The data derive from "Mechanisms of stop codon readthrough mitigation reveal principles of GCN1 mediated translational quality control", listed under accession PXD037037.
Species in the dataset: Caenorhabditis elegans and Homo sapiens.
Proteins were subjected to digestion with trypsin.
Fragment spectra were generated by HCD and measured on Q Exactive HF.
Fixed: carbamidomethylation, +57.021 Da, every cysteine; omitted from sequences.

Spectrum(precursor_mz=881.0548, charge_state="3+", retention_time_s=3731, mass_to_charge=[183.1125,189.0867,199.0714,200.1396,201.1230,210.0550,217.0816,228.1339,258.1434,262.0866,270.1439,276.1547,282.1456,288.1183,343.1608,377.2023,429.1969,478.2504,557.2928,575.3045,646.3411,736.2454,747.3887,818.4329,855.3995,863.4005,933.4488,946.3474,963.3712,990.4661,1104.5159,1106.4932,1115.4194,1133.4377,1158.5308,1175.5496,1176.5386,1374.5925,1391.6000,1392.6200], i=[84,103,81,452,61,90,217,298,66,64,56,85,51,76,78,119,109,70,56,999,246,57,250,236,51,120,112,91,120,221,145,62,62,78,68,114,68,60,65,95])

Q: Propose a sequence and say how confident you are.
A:
1. NLDETM(ox)NESTVSEANGDATAPTTEK: very strong

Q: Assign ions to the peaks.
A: TV-H2O internal (183.1125), ST internal (189.0867), ES-H2O internal (199.0714), a2 (200.1396), TV internal (201.1230), ES internal (217.0816), b2 (228.1339), y2-H2O (258.1434), M(ox)N internal (262.0866), TAP internal (270.1439), y2 (276.1547), SEA internal (288.1183), b3 (343.1608), y3 (377.2023), PTTE internal (429.1969), y4 (478.2504), y5-H2O (557.2928), y5 (575.3045), y6 (646.3411), y7 (747.3887), y8 (818.4329), y9 (933.4488), b8-NH3 (946.3474), b8 (963.3712), y10 (990.4661), y11 (1104.5159), b10-H2O (1133.4377), y12-NH3 (1158.5308), y12 (1175.5496), y14-NH3 (1374.5925)

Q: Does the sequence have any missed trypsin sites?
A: None were missed.